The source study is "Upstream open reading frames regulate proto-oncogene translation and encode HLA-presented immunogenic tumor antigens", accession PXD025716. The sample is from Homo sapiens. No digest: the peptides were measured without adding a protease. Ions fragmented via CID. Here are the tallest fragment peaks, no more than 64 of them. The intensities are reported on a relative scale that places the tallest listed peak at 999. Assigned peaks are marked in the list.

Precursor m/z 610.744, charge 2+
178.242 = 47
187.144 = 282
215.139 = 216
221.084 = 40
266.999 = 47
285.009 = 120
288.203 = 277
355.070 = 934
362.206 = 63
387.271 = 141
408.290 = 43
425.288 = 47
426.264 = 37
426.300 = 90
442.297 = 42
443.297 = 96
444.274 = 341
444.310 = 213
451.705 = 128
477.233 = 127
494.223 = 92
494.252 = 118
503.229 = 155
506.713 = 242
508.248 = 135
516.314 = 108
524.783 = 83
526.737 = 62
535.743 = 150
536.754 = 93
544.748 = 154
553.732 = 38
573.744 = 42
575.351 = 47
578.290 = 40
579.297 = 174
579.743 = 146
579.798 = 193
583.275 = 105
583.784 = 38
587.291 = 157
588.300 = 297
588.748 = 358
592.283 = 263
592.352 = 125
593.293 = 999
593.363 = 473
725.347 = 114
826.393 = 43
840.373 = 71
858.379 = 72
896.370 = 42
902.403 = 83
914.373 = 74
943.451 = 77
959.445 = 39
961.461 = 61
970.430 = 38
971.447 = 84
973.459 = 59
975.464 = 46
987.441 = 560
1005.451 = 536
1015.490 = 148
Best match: none found
Neutral mass: 1219.473 Da